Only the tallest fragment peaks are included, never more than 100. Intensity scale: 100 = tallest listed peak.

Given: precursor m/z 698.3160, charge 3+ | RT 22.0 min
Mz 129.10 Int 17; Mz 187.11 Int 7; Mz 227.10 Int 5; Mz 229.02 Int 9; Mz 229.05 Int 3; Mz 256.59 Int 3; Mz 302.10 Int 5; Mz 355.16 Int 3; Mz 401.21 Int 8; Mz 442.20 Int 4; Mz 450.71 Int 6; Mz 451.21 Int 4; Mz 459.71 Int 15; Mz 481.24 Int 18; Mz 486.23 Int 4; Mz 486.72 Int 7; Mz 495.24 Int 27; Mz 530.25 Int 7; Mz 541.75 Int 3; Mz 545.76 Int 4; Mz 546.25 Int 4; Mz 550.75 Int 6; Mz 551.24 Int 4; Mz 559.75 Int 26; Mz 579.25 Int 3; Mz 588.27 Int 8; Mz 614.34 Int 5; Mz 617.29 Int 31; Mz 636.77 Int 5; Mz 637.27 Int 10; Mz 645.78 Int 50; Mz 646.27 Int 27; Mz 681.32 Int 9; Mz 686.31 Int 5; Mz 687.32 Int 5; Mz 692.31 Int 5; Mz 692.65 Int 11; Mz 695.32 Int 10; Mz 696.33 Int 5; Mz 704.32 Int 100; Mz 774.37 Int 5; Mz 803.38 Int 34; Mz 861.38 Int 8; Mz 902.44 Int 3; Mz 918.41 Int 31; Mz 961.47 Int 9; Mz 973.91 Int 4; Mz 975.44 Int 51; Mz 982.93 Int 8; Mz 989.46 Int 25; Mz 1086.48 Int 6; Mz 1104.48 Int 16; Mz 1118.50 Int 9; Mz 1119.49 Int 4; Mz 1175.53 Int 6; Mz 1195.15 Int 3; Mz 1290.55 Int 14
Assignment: KEDRSASSGAEGDVSSEREP [firm]
Modifications: none
Elemental formula: C81H133N27O38
Calculated monoisotopic mass: 2091.9305 Da
Explained intensity: 82%
Backbone bonds with an ion: 11 of 19
Organism: Homo sapiens
Measured neutral mass: 2091.926 Da
Identified fragments: y3 (401.21) | y4 (530.25) | y5 (617.29) | y6 (704.32) | y7 (803.38) | y9 (975.44) | y10 (1104.48) | y19++ (982.93) | b7 (774.37) | b9 (918.41) | b9++ (459.71) | b10 (989.46) | b10++ (495.24) | b11 (1118.50) | b11++ (559.75) | b12 (1175.53) | b12++ (588.27) | b13 (1290.55) | b13++ (645.78) | b14++ (695.32) | y2-H2O (227.10) | y6-H2O (686.31) | y10-H2O (1086.48) | y11-H2O++ (579.25) | y19-H2O++ (973.91) | b3-H2O (355.16) | b9-H2O++ (450.71) | b9-NH3++ (451.21) | b10-H2O++ (486.23) | b10-NH3++ (486.72) | b11-H2O++ (550.75) | b11-NH3++ (551.24) | b13-H2O++ (636.77) | b13-NH3++ (637.27) | a10 (961.47) | precursor-H2O+++ (692.31) | precursor-NH3+++ (692.65) | internal-VS (187.11) | internal-EGD (302.10)

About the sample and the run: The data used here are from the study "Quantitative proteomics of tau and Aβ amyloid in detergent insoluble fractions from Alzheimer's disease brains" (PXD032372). Sample organism: Homo sapiens. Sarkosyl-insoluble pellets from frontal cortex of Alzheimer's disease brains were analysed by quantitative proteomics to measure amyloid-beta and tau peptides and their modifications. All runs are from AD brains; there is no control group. Recorded for this sample: material: frontal cortex; clinical group: Alzheimer's disease. Proteolytic enzyme: Lys-N. Fragmentation was carried out by HCD, with Orbitrap Eclipse as the instrument.